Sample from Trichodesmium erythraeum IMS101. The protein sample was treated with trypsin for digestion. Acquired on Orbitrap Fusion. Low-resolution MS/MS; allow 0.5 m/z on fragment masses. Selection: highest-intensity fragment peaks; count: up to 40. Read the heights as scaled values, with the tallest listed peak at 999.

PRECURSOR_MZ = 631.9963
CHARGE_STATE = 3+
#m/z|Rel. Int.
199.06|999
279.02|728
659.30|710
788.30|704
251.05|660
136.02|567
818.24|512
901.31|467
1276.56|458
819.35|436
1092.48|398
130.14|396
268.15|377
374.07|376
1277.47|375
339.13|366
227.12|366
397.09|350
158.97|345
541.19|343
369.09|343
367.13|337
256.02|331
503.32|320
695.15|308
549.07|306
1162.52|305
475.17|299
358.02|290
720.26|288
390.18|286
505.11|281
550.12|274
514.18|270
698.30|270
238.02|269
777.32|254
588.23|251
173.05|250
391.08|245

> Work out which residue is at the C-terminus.
K = lysine.

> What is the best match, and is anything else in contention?
IIDYLNASWWELKDK, secure

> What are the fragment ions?
199.06 → a2+
136.02 → Y immonium
818.24 → y6+
1276.56 → y10+
1277.47 → y10+ isotope
227.12 → b2+
158.97 → W immonium
503.32 → y4+
695.15 → y11++
1162.52 → y9+
390.18 → y3+
505.11 → b4+
777.32 → y12++

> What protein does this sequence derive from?
Peptidase S8 and S53, subtilisin, kexin, sedolisin (Tery_4393, Q10WJ3), residues 625 to 639.

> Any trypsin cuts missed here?
Missed sites: 1, after K13.

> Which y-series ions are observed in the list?
y3, y4, y6, y9, y10, y11 and y12.

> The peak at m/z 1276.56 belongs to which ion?
Identity of m/z 1276.56: y10+ - the last 10 residues (NASWWELKDK), charge 1+.